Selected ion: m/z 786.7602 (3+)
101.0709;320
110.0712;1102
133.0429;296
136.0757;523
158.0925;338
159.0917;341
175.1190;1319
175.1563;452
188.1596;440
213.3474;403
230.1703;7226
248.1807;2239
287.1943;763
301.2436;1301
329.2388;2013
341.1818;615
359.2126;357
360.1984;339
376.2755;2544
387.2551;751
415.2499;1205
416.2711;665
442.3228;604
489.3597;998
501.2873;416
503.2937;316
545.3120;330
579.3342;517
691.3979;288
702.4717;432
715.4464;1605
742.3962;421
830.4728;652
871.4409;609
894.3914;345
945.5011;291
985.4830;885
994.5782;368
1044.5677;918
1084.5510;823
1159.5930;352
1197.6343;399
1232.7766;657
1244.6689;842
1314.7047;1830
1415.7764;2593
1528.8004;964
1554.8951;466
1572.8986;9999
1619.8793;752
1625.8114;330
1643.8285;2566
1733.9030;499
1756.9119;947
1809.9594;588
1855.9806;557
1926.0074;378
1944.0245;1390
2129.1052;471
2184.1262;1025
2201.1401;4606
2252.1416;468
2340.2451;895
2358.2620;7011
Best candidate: (+229.16)-GQPSNK(+229.16)EDVDDLVSQLR - very high, 99%
Modifications: a TMT 6/10/11-plex tag on the N-terminus and a TMT 6/10/11-plex tag on K6; Elemental formula: C94[13C]8H170N26[15N]2O35; Calculated mass: 2357.2592 Da; Intensity explained: 41%; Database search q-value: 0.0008; Protein: Nucleoprotein TPR (TPR, P12270); Protein positions: 926-942; Species: Homo sapiens; Neutral mass: 2357.259 Da; Stretches of unproven order: P3-E7, S14-L16
Identified fragments: 230.1703 is cleaved tag; 2358.2620 is precursor; 1643.8285 is b11; 1314.7047 is b8; 715.4464 is y6; 1944.0245 is y15; 175.1190 is y1; 415.2499 is b2; 1528.8004 is b10; 1756.9119 is b12; 1044.5677 is y9; 287.1943 is b1; 387.2551 is a2; 830.4728 is y7; 1855.9806 is b13; 1159.5930 is y10; 158.0925 is y1-NH3; 1625.8114 is b11-H2O; 101.0709 is immonium Q; 503.2937 is y4; 945.5011 is y8

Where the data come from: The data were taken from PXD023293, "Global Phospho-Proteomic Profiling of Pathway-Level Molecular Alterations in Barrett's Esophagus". Biological source: Homo sapiens. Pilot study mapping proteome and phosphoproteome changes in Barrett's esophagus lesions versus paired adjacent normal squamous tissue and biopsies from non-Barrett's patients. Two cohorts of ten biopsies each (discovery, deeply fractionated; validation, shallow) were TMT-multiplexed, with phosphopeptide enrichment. Recorded for this sample: material: esophageal biopsy; multiplexed: Barrett's esophagus, paired adjacent normal and non-Barrett's control biopsies. Proteolysis: trypsin. The data come from Q Exactive HF-X. Note that fragments of known charge are reported as if singly charged.